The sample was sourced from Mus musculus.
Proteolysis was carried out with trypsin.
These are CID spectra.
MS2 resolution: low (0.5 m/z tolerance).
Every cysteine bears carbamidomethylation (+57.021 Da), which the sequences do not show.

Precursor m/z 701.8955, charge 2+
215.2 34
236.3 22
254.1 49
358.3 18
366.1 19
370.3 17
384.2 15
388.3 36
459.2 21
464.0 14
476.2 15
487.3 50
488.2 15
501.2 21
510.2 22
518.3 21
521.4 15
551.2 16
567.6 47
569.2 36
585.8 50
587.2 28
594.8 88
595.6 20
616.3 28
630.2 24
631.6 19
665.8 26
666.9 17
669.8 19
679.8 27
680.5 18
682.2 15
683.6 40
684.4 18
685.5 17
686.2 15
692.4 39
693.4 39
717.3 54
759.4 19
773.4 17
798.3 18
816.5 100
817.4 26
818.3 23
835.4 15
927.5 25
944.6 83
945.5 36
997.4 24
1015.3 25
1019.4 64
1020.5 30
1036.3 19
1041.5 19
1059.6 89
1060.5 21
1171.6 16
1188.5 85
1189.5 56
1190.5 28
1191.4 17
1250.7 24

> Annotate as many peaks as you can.
b2+ 215.2; y2+ 254.1; y3-H2O+ 370.3; y3+ 388.3; b4+ 459.2; y4+ 501.2; b5-H2O+ 569.2; b5+ 587.2; y10++ 594.8; b6+ 686.2; y6+ 717.3; b7+ 773.4; y7+ 816.5; y7+ iso1 817.4; y8-NH3+ 927.5; y8+ 944.6; y8+ iso1 945.5; b9+ 1015.3; y9+ 1059.6; y9+ iso1 1060.5; y10-NH3+ 1171.6; y10+ 1188.5; y10+ iso1 1189.5; b11+ 1250.7

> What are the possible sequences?
1) TLEDQVSELK(+6)TK(+6) 0.99

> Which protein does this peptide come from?
Myosin-1 (Myh1, Q5SX40), residues 1258 to 1269.

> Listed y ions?
y2, y3, y4, y6, y7, y8, y9 and y10.

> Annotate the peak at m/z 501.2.
m/z 501.2 represents y4+, namely the last 4 residues (LKTK), charge 1+.

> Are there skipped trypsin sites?
None were missed.